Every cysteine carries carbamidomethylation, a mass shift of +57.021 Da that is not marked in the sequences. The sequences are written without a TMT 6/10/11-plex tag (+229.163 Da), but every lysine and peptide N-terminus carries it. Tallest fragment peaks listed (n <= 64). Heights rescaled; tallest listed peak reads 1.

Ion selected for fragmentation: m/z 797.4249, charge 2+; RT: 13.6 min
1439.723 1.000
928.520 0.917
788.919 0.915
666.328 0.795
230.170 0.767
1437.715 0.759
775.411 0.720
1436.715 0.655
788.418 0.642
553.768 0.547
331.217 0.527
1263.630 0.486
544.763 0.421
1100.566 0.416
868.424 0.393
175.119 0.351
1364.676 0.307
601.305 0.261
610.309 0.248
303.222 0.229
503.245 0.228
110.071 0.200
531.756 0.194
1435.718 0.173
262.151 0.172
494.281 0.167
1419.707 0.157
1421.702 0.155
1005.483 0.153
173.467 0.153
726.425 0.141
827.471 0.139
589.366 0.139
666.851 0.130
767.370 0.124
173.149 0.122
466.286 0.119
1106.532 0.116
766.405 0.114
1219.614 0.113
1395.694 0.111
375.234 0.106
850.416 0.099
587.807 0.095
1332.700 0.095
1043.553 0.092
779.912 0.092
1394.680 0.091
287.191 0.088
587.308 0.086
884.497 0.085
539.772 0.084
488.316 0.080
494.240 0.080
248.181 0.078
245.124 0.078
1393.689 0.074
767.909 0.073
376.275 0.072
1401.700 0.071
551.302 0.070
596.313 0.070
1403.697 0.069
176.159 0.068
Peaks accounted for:
110.071: Imm-H
175.119: y1
230.170: cleaved tag
245.124: y2-NH3
262.151: y2
303.222: a1
331.217: b1
375.234: y3
466.286: a2
488.316: y4
494.240: b7-H2O^2
494.281: b2
503.245: b7^2
544.763: b8-H2O^2
551.302: b3
553.768: b8^2
589.366: y5
601.305: b9-H2O^2
610.309: b9^2
666.328: b4
666.851: b10^2
726.425: y6
767.370: b5
788.418: precursor-H2O^2
788.919: precursor-H2O^2 iso1
827.471: y7
850.416: b6-H2O
868.424: b6
928.520: y8
1005.483: b7
1043.553: y9
1100.566: y10
1106.532: b8
1219.614: b9
1263.630: y11
1332.700: b10
ID: TYGDTTHTLISR
How sure: confident
Calculated monoisotopic mass: 1592.8361 Da
Matched intensity: 64%
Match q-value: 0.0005
Species: Chaetomium thermophilum
Measured neutral mass: 1592.835 Da
Order not fixed by the main ion series: none

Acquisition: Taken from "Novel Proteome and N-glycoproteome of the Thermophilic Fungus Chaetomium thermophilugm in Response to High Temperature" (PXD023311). The sample under study is from Thermochaetoides thermophila. Enzyme used for proteolysis: trypsin. Tandem mass spectra were obtained on Q Exactive Plus by means of HCD fragmentation.